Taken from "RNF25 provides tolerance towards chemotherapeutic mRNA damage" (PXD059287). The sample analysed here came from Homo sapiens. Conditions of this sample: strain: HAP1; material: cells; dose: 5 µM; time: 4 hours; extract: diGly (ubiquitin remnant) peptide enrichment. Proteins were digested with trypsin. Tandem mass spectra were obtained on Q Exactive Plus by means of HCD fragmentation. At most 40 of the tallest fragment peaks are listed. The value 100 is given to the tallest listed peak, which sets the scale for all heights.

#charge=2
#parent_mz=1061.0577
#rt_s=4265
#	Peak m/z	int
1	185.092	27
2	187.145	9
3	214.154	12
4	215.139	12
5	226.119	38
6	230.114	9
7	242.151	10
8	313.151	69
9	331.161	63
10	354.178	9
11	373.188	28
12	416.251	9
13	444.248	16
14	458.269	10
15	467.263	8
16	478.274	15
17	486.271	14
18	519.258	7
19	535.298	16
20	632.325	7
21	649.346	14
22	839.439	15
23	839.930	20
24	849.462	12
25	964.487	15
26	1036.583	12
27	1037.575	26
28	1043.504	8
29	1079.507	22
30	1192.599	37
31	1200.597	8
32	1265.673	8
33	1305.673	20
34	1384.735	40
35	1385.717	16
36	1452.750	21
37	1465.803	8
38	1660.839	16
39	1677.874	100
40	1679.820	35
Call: TTQIPQFILDDSLNGPPEK[+8.0142] (99%)
PTMs: a heavy SILAC label on K19
Formula: C88[13C]6H149N21[15N]2O32
Precursor error: +6.0 ppm
Protein's organism: Homo sapiens
Observed mass: 2120.101 Da
Order taken from the database: T1-Q3, P5-Q6, S12-L13, P16-K19
Peak labels: 478.274 [y4], 535.298 [y5], 649.346 [y6], 849.462 [y8], 964.487 [y9], 1079.507 [y10], 1192.599 [y11], 1305.673 [y12], 1452.750 [y13], 1677.874 [y15], 839.439 [y15++], 331.161 [b3], 444.248 [b4], 632.325 [y6-NH3], 1660.839 [y15-NH3], 185.092 [b2-H2O], 313.151 [b3-H2O], 416.251 [a4], 214.154 [internal QI-CO], 226.119 [internal PQ], 230.114 [internal TQ], 242.151 [internal QI], 373.188 [internal PQF], 467.263 [internal QIPQ], 486.271 [internal IPQF]